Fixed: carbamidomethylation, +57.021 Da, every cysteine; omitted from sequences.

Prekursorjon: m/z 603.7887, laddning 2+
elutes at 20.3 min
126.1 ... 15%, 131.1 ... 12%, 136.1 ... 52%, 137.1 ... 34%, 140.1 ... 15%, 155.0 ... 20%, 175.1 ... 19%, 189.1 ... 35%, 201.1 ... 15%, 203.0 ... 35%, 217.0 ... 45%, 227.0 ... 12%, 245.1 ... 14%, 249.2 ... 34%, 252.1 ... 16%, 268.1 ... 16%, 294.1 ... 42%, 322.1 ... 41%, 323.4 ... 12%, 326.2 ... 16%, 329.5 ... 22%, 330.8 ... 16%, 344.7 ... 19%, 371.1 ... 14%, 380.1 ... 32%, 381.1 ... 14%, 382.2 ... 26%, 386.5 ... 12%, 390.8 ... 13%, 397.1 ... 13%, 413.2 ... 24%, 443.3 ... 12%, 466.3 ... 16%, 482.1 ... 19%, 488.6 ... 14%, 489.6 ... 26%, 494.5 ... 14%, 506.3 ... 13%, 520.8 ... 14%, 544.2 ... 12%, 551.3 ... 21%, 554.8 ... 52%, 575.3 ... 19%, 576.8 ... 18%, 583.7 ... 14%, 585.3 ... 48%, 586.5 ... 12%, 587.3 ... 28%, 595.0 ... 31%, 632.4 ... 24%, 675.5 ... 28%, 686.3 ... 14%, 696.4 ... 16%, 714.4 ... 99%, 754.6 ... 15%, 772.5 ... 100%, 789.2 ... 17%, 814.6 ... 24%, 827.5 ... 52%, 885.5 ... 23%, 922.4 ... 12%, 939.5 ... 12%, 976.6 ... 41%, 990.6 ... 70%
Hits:
- SEYIETASGNK(+8.01), probability 99%
Mods: a heavy SILAC label on K11
Calculated mass: 1205.5655 Da
Protein match: Dynactin subunit 5 (DCTN5, Q9BTE1)
Residues: 11-21
Taxon: Homo sapiens
Observed mass: 1205.563 Da
Order not shown by the fragments: S1-E2, T6-A7, G9-N10
Fragment ions:
136.1: imm(Y)
155.0: y1
189.1: a2
217.0: b2
326.2: y3
380.1: b3
413.2: y4
466.3: y5-H2O
585.3: y6
586.5: y6+i
595.0: parent-H2O^2
714.4: y7
827.5: y8
990.6: y9

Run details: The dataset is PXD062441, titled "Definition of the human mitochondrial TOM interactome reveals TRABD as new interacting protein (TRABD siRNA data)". Sample species: Homo sapiens. Experimental condition: strain: HEK293 Flp-In T-REx; material: whole cell lysate; medium: SILAC DMEM high glucose with 10% dialyzed FBS; time: 72 h after siRNA transfection; silac mix: TRABD siRNA versus non-targeting siRNA. The protease used was trypsin. Instrument and fragmentation method: Orbitrap Ascend, HCD. Fragment tolerance: 0.5 m/z.